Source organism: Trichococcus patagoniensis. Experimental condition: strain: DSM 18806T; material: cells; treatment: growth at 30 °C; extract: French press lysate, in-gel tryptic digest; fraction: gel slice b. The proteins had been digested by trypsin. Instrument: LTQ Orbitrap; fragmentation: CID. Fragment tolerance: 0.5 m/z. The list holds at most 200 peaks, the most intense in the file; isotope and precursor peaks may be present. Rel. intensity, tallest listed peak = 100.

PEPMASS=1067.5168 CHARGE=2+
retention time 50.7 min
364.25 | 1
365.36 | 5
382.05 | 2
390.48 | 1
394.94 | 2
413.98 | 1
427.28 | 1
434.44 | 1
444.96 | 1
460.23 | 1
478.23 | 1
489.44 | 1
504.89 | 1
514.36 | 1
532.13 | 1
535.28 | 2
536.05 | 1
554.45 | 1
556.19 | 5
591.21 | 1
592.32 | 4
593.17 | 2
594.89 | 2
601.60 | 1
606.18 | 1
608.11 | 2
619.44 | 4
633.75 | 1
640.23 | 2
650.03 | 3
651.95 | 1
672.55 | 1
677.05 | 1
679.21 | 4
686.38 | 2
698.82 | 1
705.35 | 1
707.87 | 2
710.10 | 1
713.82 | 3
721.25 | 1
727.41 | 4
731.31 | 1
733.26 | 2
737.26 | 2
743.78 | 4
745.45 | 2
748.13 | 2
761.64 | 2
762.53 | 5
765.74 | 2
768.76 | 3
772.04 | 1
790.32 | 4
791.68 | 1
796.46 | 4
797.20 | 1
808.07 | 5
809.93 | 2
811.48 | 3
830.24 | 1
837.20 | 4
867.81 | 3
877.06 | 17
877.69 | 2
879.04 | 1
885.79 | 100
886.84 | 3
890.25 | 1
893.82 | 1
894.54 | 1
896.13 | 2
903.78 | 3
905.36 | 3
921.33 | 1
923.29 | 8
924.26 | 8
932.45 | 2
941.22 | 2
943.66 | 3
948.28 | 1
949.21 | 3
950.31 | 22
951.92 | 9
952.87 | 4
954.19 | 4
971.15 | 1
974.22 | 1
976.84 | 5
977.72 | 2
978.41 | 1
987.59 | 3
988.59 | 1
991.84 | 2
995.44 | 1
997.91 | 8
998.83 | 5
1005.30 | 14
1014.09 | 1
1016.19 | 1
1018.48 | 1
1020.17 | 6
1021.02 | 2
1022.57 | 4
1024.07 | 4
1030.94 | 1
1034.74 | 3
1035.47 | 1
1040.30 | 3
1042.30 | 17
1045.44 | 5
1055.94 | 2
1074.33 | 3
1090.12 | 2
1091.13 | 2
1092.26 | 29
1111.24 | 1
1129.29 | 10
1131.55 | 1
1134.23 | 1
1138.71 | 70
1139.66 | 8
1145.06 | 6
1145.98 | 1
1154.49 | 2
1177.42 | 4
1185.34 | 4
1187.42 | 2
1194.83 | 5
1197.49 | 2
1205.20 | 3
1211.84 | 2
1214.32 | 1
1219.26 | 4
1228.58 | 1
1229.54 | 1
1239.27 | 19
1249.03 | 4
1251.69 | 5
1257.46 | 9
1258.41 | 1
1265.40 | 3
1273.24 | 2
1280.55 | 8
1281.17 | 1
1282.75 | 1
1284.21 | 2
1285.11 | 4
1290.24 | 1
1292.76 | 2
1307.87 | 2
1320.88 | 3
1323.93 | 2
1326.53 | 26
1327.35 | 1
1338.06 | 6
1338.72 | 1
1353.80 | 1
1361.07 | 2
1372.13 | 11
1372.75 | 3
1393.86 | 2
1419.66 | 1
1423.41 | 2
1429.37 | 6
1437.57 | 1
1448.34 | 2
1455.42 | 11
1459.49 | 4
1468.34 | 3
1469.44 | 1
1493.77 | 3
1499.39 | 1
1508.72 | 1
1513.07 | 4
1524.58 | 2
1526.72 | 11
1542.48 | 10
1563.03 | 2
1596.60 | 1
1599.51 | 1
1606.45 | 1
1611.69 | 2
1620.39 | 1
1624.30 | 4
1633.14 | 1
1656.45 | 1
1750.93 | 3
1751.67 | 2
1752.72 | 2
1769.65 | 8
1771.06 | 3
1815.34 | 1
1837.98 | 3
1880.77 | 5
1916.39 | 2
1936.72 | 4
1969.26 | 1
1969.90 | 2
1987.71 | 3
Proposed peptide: YAEPFAESFSQDGLGGLFAK
Confidence in the match: 0.99
Modified residues: none; Molecular formula: C99H140N22O31; Calculated mass: 2133.0055 Da; Matched intensity: 42%; Bonds covered: 13 of 19; Protein: Putative aminopeptidase FrvX (C8U37_10167, A0A2T5IQY4); Position in protein: 32-51; Neutral mass: 2133.019 Da; Stretches of unproven order: Y1-A2, P4-F5, S8-F9, G15-L17, F18-A19
Fragment assignments: y6 at 592.32 | y10 at 1005.30 | y11 +S at 1092.26 | y13 +SF at 1326.53 | y14 +E at 1455.42 | y15 +A at 1526.72 | y17^2 +PF at 885.79 | y18^2 +E at 950.31 | b5 at 608.11 | b6 +A at 679.21 | b7 +E at 808.07 | b9 +SF at 1042.30 | b10 +S at 1129.29 | b11 +Q at 1257.46 | b12 +D at 1372.13 | b13 +G at 1429.37 | b14 +L at 1542.48 | b17 +GGL at 1769.65 | b19 +FA at 1987.71 | y11-H2O at 1074.33 | b14-H2O at 1524.58 | b17-H2O at 1751.67 | b8-H2O or y9 at 877.06 | b11-H2O or y12 at 1239.27 | y6 M+1 at 593.17 | b11 M+1 at 1258.41 | y13 M+1 at 1327.35